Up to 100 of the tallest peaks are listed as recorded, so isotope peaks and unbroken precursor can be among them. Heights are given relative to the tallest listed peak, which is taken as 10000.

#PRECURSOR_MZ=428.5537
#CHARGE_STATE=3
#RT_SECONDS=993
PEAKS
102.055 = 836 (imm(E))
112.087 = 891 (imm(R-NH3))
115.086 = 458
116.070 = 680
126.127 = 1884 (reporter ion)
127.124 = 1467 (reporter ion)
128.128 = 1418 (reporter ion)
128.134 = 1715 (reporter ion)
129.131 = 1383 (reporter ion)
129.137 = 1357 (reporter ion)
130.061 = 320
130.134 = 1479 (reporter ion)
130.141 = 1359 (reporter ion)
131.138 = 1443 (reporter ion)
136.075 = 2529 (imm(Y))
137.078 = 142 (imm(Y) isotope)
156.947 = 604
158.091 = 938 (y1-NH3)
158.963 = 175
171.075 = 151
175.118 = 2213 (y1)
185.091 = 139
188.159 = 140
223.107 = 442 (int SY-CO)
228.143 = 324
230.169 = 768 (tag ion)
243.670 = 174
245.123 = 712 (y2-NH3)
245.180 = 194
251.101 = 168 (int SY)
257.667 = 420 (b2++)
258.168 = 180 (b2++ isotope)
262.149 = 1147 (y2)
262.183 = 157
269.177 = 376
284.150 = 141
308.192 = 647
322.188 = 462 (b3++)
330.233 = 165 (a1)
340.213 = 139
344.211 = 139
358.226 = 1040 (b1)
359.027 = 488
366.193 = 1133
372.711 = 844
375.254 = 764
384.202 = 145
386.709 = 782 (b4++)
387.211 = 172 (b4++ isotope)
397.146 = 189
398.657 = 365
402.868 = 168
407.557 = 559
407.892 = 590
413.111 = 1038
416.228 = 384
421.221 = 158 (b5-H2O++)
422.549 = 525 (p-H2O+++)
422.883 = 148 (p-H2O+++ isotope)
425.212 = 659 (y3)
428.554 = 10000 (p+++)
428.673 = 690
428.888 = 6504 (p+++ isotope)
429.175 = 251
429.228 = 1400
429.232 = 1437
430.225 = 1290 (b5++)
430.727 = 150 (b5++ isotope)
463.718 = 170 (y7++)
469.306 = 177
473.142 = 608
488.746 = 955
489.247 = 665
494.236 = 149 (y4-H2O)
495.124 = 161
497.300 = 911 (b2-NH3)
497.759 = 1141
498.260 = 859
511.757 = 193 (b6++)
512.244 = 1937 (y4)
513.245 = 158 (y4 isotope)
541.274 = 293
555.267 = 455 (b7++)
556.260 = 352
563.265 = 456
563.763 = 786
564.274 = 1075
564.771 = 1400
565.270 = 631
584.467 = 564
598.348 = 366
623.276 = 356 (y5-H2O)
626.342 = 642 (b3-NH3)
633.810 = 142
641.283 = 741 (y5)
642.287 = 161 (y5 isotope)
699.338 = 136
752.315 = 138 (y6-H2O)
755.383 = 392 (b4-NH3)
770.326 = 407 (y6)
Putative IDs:
  [TMT6plex]-QREESYSR (0.99)
Calculated monoisotopic mass: 1282.6469 Da
Precursor mass error: -5.9 ppm
Share of listed intensity explained: 67%
Organism: Mus musculus
Precursor neutral mass: 1282.639 Da

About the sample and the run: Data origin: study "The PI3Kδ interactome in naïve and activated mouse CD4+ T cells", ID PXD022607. Sample source (organism): Mus musculus. Sample details: material: CD4+ T cell blasts; extract: streptavidin affinity purification; mixed: p110δ-AviTag vs control pull-down, unstimulated vs TCR-stimulated. Enzyme used for proteolysis: trypsin. Recorded with HCD fragmentation (instrument: Q Exactive Plus).